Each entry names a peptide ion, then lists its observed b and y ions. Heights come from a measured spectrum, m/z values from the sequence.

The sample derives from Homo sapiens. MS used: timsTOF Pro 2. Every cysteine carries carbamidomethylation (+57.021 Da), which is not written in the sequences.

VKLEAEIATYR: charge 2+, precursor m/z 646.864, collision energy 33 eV
1065.56	999 (y9)
623.35	595 (y5)
854.50	595 (b8)
783.46	564 (b7)
510.27	539 (y4)
952.47	539 (y8)
823.43	502 (y7)
752.39	447 (y6)
341.25	429 (b3)
470.30	386 (b4)
670.38	374 (b6)

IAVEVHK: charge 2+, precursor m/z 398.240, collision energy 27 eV
611.35	999 (y5)
185.13	898 (b2)
284.17	821 (y2)
682.39	754 (y6)
383.24	728 (y3)
512.28	626 (y4)

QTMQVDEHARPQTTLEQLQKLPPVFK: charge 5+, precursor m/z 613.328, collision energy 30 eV
828.53	999 (y7)
663.89	883 (y11^2)
587.36	835 (y5)
294.18	743 (y2)
720.43	646 (y12^2)
956.59	518 (y8)
490.30	213 (y4)
700.44	158 (y6)

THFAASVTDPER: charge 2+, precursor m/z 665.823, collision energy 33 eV
528.26	999 (b5)
457.22	940 (b4)
617.29	809 (y5)
874.43	751 (y8)
386.18	737 (b3)
615.29	707 (b6)
516.24	663 (y4)
714.36	663 (b7)
930.43	663 (b9)
716.36	598 (y6)
803.39	467 (y7)
401.21	408 (y3)
945.46	350 (y9)
1092.53	168 (y10)

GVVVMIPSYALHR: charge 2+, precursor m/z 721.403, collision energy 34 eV
843.45	999 (y7)
355.23	467 (b4)
746.39	417 (y6)
486.27	344 (b5)
256.17	318 (b3)
599.36	316 (b6)
1267.69	280 (b12)
659.36	268 (y5)
1087.57	235 (y9)
956.53	197 (y8)
1186.64	156 (y10)
496.30	88 (y4)

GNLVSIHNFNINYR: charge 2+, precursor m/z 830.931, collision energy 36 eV
285.16	999 (b3)
826.42	993 (y6)
1190.61	979 (y9)
721.40	776 (b7)
982.51	605 (b9)
940.46	565 (y7)
1077.52	552 (y8)
584.34	539 (b6)
835.44	486 (b8)
679.35	401 (y5)
1277.64	270 (y10)
565.31	237 (y4)